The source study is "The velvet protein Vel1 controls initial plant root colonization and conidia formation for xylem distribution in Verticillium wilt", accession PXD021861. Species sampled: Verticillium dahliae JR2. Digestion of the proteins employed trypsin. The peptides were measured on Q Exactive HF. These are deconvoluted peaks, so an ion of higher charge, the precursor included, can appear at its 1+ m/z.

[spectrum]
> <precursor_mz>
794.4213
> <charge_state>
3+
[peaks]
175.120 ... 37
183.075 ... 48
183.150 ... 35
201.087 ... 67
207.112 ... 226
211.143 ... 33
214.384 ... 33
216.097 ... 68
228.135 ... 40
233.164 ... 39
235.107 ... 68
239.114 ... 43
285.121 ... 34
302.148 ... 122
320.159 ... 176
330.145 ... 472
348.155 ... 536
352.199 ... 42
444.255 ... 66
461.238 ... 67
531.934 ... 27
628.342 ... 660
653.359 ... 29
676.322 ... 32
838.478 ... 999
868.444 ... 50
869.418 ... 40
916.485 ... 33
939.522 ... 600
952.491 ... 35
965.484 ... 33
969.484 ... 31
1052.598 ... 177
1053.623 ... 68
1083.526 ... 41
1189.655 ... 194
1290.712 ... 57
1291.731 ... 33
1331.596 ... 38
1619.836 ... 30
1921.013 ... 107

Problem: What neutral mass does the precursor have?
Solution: The value is 2380.242 Da, the product of (m/z − 1.00728) and 3.

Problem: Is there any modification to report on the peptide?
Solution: Yes, specifically acetylation on the N-terminus.

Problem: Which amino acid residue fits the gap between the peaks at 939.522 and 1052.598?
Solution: For a gap of 113.076, the match is leucine or isoleucine (L/I), with residue mass 113.084.

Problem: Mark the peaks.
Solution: 175.120 = y1 | 444.255 = y4 | 628.342 = y6 | 838.478 = y8 | 939.522 = y9 | 1052.598 = y10 | 1189.655 = y11 | 1290.712 = y12 | 1921.013 = y18 | 201.087 = b2 | 348.155 = b3 | 461.238 = b4 | 676.322 = b6 | 969.484 = b18++ | 952.491 = y18-NH3++ | 183.075 = b2-H2O | 330.145 = b3-H2O | 868.444 = b16-H2O++ | 320.159 = a3 | 183.150 = internal-PI-CO | 207.112 = internal-SF-CO | 211.143 = internal-PI | 216.097 = internal-NT | 228.135 = internal-LN | 235.107 = internal-SF | 239.114 = internal-TH | 352.199 = internal-LTH

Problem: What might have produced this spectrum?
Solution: [Acetyl]-ASFLNTSQSLTHITPIPSPATR
P(correct): 0.99

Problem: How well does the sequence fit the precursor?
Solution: The theoretical value, m/z 794.4202, yields a relative error of +1.4 ppm.

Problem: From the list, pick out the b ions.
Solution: b2, b3, b4, b6 and b18.